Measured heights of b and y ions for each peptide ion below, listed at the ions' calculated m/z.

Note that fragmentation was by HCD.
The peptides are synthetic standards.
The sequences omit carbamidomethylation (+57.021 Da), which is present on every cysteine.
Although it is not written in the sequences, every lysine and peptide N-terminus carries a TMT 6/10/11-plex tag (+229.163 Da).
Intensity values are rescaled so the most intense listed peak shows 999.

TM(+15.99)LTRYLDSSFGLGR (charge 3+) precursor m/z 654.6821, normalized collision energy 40
[175.119, 405] [y(1)], [232.140, 89] [y(2)], [331.218, 114] [b(1)], [345.224, 25] [y(3)], [402.246, 152] [y(4)]
[424.747, 13] [b(5)^2+], [478.253, 63] [b(2)], [549.314, 139] [y(5)], [591.337, 63] [b(3)], [620.334, 51] [b(8)^2+]
[635.831, 190] [y(11)^2+], [636.346, 253] [y(6)], [663.850, 25] [b(9)^2+], [686.354, 63] [y(12)^2+], [692.385, 25] [b(4)]
[707.366, 51] [b(10)^2+], [723.378, 999] [y(7)], [742.896, 76] [y(13)^2+], [809.411, 51] [b(12)^2+], [838.405, 417] [y(8)]
[894.464, 13] [b(14)^2+], [951.489, 253] [y(9)], [1114.553, 278] [y(10)]

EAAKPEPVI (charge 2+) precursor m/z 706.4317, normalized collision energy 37
[231.170, 50] [y(2)], [328.223, 190] [y(3)], [359.213, 180] [b(1)], [429.776, 400] [b(4)^2+], [478.302, 60] [b(5)^2+]
[501.287, 140] [b(3)], [542.824, 999] [b(6)^2+], [554.318, 60] [y(5)], [591.350, 280] [b(7)^2+], [640.884, 350] [b(8)^2+]
[858.545, 120] [b(4)], [911.576, 40] [y(6)], [982.613, 20] [y(7)], [1053.651, 50] [y(8)], [1084.640, 60] [b(6)]

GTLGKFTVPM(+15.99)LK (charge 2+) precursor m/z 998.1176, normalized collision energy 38
[287.192, 128] [b(1)], [376.276, 999] [y(1)], [388.239, 435] [b(2)], [489.360, 487] [y(2)], [501.323, 282] [b(3)]
[531.839, 51] [b(6)^2+], [558.345, 205] [b(4)], [582.363, 435] [b(7)^2+], [631.897, 487] [b(8)^2+], [680.424, 51] [b(9)^2+]
[733.448, 487] [y(4)], [753.941, 51] [b(10)^2+], [832.516, 51] [y(5)], [855.025, 51] [y(11)^2+], [915.603, 589] [b(5)]
[933.564, 51] [y(6)], [1062.671, 461] [b(6)], [1163.719, 845] [b(7)], [1262.787, 922] [b(8)]

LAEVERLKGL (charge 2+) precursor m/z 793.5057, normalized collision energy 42
[343.254, 999] [b(1)], [408.287, 230] [y(5)^2+], [414.291, 559] [b(2)], [464.277, 160] [b(6)^2+], [522.342, 180] [y(7)^2+]
[543.334, 889] [b(3)], [546.381, 509] [y(3)], [642.402, 420] [b(4)], [659.465, 420] [y(4)], [699.448, 140] [b(8)^2+]
[771.445, 360] [b(5)], [815.566, 400] [y(5)], [944.609, 120] [y(6)], [1040.630, 100] [b(7)], [1043.677, 220] [y(7)]
[1172.720, 210] [y(8)], [1243.757, 609] [y(9)]

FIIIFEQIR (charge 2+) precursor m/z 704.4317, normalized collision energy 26
[175.119, 719] [y(1)], [377.239, 999] [b(1)], [416.262, 829] [y(3)], [490.323, 799] [b(2)], [545.304, 110] [y(4)]
[603.407, 619] [b(3)], [692.373, 340] [y(5)], [716.491, 689] [b(4)], [805.457, 599] [y(6)], [863.559, 290] [b(5)]
[918.541, 939] [y(7)], [992.602, 769] [b(6)], [1031.625, 979] [y(8)], [1120.660, 480] [b(7)], [1233.745, 350] [b(8)]

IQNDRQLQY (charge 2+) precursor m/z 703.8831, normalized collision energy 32
[182.081, 80] [y(1)], [310.140, 120] [y(2)], [343.254, 639] [b(1)], [423.224, 20] [y(3)], [428.746, 480] [b(5)^2+]
[471.313, 380] [b(2)], [492.775, 260] [b(6)^2+], [549.317, 360] [b(7)^2+], [551.282, 20] [y(4)], [585.356, 220] [b(3)]
[613.346, 909] [b(8)^2+], [700.383, 999] [b(4)], [707.383, 909] [y(5)], [822.410, 110] [y(6)], [856.484, 100] [b(5)]
[936.453, 140] [y(7)], [984.542, 30] [b(6)], [1064.512, 490] [y(8)], [1097.626, 60] [b(7)], [1225.685, 10] [b(8)]

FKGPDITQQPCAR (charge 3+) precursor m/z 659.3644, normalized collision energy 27
[175.119, 40] [y(1)], [246.156, 10] [y(2)], [367.752, 50] [b(2)^2+], [377.239, 20] [b(1)], [396.263, 50] [b(3)^2+]
[502.302, 999] [b(5)^2+], [503.239, 60] [y(4)], [558.845, 80] [b(6)^2+], [609.368, 70] [b(7)^2+], [631.298, 20] [y(5)]
[673.398, 60] [b(8)^2+], [737.427, 100] [b(9)^2+], [759.357, 10] [y(6)], [800.427, 20] [y(12)^2+], [860.404, 20] [y(7)]
[865.969, 10] [b(11)^2+], [901.487, 10] [b(12)^2+], [973.488, 120] [y(8)]

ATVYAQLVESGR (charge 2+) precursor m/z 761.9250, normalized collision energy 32
[175.119, 360] [y(1)], [232.140, 70] [y(2)], [301.207, 889] [b(1)], [319.172, 889] [y(3)], [402.255, 639] [b(2)]
[448.215, 160] [y(4)], [501.323, 769] [b(3)], [547.283, 160] [y(5)], [660.367, 170] [y(6)], [664.387, 639] [b(4)]
[735.424, 539] [b(5)], [788.426, 190] [y(7)], [859.463, 430] [y(8)], [863.482, 869] [b(6)], [976.567, 589] [b(7)]
[1022.527, 979] [y(9)], [1075.635, 360] [b(8)], [1121.595, 360] [y(10)], [1204.677, 390] [b(9)], [1222.643, 999] [y(11)]
[1291.710, 70] [b(10)], [1348.731, 240] [b(11)]

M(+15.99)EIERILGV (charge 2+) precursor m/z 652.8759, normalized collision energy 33
[118.086, 150] [y(1)], [175.108, 529] [y(2)], [288.192, 390] [y(3)], [377.206, 480] [b(1)], [452.742, 999] [b(5)^2+]
[506.248, 340] [b(2)], [509.284, 360] [b(6)^2+], [557.377, 809] [y(5)], [565.826, 759] [b(7)^2+], [594.336, 420] [b(8)^2+]
[619.332, 509] [b(3)], [686.420, 300] [y(6)], [748.375, 330] [b(4)], [799.504, 649] [y(7)], [928.546, 669] [y(8)]
[1130.644, 100] [b(7)]